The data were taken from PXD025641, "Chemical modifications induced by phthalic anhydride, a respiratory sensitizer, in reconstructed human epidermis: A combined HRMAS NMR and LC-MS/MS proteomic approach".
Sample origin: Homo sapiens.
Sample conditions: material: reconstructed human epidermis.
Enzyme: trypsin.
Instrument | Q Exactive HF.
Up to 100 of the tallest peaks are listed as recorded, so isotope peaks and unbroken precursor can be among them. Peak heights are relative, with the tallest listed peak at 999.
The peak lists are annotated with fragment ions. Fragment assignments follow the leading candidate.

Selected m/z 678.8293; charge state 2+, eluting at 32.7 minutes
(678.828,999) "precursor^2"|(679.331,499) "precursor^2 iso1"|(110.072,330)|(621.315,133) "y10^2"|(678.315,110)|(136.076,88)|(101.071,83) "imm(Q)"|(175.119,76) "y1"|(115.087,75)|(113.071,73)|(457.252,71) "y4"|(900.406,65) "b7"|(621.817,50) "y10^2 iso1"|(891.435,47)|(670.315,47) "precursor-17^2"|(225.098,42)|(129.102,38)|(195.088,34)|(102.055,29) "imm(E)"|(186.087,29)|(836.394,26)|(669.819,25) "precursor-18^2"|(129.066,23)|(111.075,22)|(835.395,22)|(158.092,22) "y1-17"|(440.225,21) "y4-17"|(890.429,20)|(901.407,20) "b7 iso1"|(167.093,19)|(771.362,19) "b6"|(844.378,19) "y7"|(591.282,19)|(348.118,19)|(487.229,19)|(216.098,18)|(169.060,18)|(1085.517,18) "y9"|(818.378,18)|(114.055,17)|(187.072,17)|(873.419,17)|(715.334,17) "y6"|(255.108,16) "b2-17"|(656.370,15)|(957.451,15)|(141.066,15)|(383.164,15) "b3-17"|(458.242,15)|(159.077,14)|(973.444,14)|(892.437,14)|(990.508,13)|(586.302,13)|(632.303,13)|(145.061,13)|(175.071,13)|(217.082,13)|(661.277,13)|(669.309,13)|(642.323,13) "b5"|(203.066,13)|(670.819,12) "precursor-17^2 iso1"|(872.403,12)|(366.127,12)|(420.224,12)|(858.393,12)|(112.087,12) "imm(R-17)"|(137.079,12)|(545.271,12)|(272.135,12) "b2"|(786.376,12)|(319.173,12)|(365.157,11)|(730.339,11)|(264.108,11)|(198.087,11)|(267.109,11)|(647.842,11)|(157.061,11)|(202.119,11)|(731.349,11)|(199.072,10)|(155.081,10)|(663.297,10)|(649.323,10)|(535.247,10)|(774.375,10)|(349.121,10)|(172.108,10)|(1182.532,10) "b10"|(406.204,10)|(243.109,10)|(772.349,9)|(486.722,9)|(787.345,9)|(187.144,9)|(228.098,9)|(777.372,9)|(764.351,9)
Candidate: DRQLEEEPGQR (firm, 99%)
PTMs: none
Chemical formula: C54H89N19O22
Precursor error: +0.8 ppm
Explained intensity: 57%
Taxon: Homo sapiens
Neutral mass: 1355.644 Da
Order taken from the database: Q3-L4, P8-Q10